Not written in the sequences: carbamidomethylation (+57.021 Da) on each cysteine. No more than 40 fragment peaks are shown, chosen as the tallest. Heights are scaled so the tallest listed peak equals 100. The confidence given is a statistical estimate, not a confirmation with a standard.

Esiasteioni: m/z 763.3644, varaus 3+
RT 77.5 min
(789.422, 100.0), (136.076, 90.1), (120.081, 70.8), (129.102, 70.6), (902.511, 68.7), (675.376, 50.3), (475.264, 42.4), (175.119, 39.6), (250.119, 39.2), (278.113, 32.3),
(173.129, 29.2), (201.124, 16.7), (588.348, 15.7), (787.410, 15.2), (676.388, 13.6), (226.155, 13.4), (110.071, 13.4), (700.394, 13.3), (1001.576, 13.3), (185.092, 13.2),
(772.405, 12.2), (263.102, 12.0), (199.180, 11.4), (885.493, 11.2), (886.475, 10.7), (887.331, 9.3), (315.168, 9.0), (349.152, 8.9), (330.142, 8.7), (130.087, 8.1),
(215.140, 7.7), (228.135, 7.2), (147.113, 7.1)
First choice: NYANNESEYTTVINSITAQR (prob. 90%)
Modifications: none; Chemical formula: C96H150N28O37; Cleavages seen: 9 of 19; From protein: Pentacotripeptide-repeat region of PRORP domain-containing protein (LOC101251825, A0A3Q7FF67); Location: 34-53; Species: Solanum lycopersicum; Observed mass: 2287.071 Da; Stretches of unproven order: N1-Y2, N4-T11, T17-Q19
Fragment annotation:
- imm(Y), 136.076
- TV-CO internal, 173.129
- y1+, 175.119
- TV internal, 201.124
- IT internal, 215.140
- IN internal, 228.135
- a2+, 250.119
- b2+, 278.113
- INS internal, 315.168
- b3+, 349.152
- y4+, 475.264
- y5+, 588.348
- y6+, 675.376
- y7-NH3+, 772.405
- y7+, 789.422
- y8-NH3+, 885.493
- y8+, 902.511
- y9+, 1001.576

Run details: The sample material stems from Solanum lycopersicum. Recorded for this sample: strain: Micro-Tom; material: stamens from 10 mm floral buds. Proteins were proteolysed with trypsin. MS/MS acquired on Q Exactive.